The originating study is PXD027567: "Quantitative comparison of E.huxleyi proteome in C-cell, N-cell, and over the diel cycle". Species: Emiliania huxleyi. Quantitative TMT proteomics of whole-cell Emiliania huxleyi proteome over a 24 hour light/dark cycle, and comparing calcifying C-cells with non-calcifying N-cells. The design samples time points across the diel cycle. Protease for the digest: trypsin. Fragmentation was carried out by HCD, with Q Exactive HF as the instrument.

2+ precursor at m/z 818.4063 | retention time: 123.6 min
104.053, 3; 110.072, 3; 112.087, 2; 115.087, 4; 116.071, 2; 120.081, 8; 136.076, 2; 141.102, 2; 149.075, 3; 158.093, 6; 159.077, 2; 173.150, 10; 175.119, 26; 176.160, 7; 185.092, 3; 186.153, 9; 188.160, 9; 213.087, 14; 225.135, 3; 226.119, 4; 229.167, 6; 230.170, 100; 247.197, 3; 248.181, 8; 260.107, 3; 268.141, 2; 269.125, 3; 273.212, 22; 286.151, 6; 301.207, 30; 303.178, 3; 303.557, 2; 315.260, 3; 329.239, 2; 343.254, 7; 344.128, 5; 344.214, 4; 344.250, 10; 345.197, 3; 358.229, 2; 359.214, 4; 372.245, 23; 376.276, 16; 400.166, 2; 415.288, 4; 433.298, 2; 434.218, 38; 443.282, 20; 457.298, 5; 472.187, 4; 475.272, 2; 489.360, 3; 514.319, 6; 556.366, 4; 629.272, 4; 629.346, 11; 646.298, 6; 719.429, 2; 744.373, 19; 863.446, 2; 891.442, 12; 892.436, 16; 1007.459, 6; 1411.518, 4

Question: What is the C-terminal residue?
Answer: It is arginine (R).

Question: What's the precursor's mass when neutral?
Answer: 1634.798 Da, calculated as (m/z − 1.00728) × 2.

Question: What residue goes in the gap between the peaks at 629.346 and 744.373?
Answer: gap=115.027; residue=aspartate (D); residue mass=115.027

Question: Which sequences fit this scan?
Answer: [TMT6plex]-AAAADDFVPDMQR - 99%

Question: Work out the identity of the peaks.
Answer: imm(M) (104.053) | imm(R-NH3) (112.087) | imm(F) (120.081) | y1-NH3 (158.093) | y1 (175.119) | int PD-CO (185.092) | int PD (213.087) | whole tag (230.170) | int MQ (260.107) | a1 (273.212) | y2-NH3 (286.151) | b1 (301.207) | y2 (303.178) | int PDM (344.128) | a2 (344.250) | b2 (372.245) | a3 (415.288) | y3 (434.218) | b3 (443.282) | int PDMQ (472.187) | b4 (514.319) | y5-NH3 (629.272) | b5 (629.346) | y5 (646.298) | b6 (744.373) | a7 (863.446) | b7 (891.442) | y7 (892.436) | y8 (1007.459)

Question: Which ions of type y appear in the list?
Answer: y1, y2, y3, y5, y7 and y8.

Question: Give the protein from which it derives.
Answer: plastoquinol--plastocyanin reductase (EHUX00137_LOCUS9424, A0A7S3RWH4), residues 59 to 71.

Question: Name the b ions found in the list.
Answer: b1, b2, b3, b4, b5, b6 and b7.